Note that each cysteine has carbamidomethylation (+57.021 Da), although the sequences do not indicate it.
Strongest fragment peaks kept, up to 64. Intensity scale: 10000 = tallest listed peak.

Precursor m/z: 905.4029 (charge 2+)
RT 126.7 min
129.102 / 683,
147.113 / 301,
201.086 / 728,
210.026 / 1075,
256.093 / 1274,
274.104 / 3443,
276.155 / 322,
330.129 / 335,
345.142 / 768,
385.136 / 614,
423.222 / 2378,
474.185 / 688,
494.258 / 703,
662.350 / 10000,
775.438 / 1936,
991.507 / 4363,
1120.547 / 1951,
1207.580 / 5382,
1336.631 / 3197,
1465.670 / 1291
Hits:
  ASDAEESESELPAAFEK, probability 0.99
PTMs: none
Chemical formula: C76H116N18O33
Calculated mass: 1808.7952 Da
Protein: DNA-binding response regulator, LuxR family (PP_0574, Q88QC0)
Measured neutral mass: 1808.791 Da
Assignments:
129.102 → y1-H2O+
147.113 → y1+
201.086 → internal-AE
256.093 → b3-H2O+
274.104 → b3+
276.155 → y2+
330.129 → internal-AEE
345.142 → b4+
423.222 → y3+
474.185 → b5+
494.258 → y4+
662.350 → y6+
775.438 → y7+
991.507 → y9+
1120.547 → y10+
1207.580 → y11+
1336.631 → y12+
1465.670 → y13+

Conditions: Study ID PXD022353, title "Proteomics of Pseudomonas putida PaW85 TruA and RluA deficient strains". The biological material was derived from Pseudomonas putida KT2440. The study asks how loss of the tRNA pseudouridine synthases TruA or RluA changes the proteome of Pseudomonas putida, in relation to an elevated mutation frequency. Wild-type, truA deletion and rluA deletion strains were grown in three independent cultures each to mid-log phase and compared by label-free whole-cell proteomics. Conditions of this sample: strain: PaW85 (KT2440 isogenic); material: whole cells; genotype: rluA deletion; medium: M9 glucose + casamino acids; time: mid-log phase. Proteins were cut into peptides with trypsin. Acquisition was done on LTQ Orbitrap XL.